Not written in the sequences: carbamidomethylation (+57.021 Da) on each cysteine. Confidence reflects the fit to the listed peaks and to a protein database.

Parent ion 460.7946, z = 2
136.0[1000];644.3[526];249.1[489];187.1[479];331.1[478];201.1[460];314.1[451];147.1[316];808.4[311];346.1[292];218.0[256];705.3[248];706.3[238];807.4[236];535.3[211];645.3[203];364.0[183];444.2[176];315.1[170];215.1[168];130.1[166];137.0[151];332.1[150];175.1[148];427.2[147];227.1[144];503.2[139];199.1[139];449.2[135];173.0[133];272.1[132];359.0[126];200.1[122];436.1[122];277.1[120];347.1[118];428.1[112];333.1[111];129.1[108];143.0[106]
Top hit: IYSLILAK
How sure: secure, 99%
Modified residues: none | Formula: C45H77N9O11 | Monoisotopic mass: 919.5743 Da | Error: +0.4 ppm | Intensity explained: 59% | Bonds covered: 7 of 7 | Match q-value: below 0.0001 | Organism: Trichodesmium erythraeum | Order not fixed by the main ion series: none
Identified fragments:
mz,ion
136.0,immonium Y
644.3,y6
249.1,a2
331.1,y3
201.1,y2-NH3
314.1,y3-NH3 or y6-H2O²⁺
147.1,y1
346.1,b3-H2O
218.0,y2
807.4,y7
645.3,y6 isotope
364.0,b3
444.2,y4
427.2,y4-NH3
449.2,a4
277.1,b2
129.1,y1-H2O

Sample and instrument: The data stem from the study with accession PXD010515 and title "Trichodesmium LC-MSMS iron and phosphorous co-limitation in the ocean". Sample source (organism): Trichodesmium erythraeum IMS101. Experimental condition: strain: IMS101. The sample was digested using trypsin. MS/MS acquired on Orbitrap Fusion. Low-resolution MS/MS; allow 0.5 m/z on fragment masses.